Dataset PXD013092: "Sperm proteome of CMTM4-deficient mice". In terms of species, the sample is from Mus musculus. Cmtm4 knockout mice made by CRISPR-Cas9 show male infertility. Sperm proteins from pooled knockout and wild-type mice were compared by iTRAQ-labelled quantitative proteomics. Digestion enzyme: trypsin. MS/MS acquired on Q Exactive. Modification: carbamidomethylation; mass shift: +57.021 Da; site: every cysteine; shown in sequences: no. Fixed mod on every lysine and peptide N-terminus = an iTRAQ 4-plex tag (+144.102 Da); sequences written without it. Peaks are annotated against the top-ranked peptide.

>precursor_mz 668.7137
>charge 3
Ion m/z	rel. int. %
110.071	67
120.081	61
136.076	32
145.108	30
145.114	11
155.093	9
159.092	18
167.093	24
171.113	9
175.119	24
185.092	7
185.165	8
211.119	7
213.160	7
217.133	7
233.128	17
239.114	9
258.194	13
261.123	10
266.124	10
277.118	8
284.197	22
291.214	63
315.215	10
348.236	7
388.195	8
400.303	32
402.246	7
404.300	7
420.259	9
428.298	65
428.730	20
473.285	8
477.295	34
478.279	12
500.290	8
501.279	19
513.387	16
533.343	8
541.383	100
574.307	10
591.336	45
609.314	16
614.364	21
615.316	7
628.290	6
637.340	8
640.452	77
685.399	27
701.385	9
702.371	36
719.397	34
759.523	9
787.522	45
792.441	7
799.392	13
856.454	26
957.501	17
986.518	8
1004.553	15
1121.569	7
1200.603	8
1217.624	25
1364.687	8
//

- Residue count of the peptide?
  14 residues.

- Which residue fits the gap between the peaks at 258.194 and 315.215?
  Here the gap is 57.021, a match for glycine (G) with its residue mass of 57.021.

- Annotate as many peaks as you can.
  291.214,y1 +K
477.295,y2 +W
591.336,y3 +N
719.397,y4 +Q
856.454,y5 +H
428.730,y5^2
957.501,y6 +T
1217.624,y8 +PY
609.314,y8^2
1364.687,y9 +F
258.194,b1 +L
315.215,b2 +G
428.298,b3 +L
541.383,b4 +L
640.452,b5 +V
787.522,b6 +F
574.307,y3-NH3
701.385,y4-H2O
702.371,y4-NH3
1200.603,y8-NH3
400.303,a3
513.387,a4
759.523,a6
171.113,internal GL
185.165,internal LV-CO
211.119,internal TH-CO
213.160,internal LV
233.128,internal PY-CO
239.114,internal TH
261.123,internal PY
266.124,internal HQ
284.197,internal GLL
110.071,immonium H
120.081,immonium F
136.076,immonium Y
159.092,immonium W
145.108,intact tag

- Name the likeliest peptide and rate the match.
  LGLLVFPYTHQNWK, 0.99

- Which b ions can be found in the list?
  b1, b2, b3, b4, b5 and b6.

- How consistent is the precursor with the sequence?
  Since the calculated m/z is 668.7152, the error works out to -2.2 ppm.

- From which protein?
  Protein YIF1A (Yif1a, Q91XB7), residues 106 to 119.

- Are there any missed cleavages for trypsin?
  Missed cleavages: none.